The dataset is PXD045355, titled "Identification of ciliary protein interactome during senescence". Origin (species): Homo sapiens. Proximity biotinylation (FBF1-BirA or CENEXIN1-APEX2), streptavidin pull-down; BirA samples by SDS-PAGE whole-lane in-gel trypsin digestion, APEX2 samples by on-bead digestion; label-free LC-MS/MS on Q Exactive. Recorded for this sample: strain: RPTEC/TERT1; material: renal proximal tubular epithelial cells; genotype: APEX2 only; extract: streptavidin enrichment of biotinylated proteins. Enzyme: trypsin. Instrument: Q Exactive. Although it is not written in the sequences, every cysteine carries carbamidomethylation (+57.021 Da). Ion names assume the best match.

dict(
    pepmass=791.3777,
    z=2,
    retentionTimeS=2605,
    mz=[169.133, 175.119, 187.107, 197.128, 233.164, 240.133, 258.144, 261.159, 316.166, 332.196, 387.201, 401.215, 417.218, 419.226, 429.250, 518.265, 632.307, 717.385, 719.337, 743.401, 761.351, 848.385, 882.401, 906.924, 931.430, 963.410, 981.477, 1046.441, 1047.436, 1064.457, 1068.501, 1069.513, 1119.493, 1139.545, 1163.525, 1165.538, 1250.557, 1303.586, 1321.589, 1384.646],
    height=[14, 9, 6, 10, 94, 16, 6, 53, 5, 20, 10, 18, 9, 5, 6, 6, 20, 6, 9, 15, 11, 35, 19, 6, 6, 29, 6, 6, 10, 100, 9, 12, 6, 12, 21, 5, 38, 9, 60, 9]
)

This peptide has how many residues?
Its length is 14 residues.

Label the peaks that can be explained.
y1 175.12 | y3 417.22 | y4 518.27 | y5 632.31 | y6 761.35 | y7 848.39 | y8 963.41 | y9 1064.46 | y10 1163.53 | y11 1250.56 | y12 1321.59 | b2 261.16 | b3 332.20 | b4 419.23 | b11 1165.54 | y9-18 1046.44 | y9-17 1047.44 | y12-18 1303.59 | b4-18 401.22 | a2 233.16 | internal SV 187.11 | internal ASV-18 240.13 | internal ASV 258.14

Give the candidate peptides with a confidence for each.
FIASVTDSENTNQR - 0.99

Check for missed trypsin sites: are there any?
There are none.

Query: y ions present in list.
y1, y3, y4, y5, y6, y7, y8, y9, y10, y11 and y12.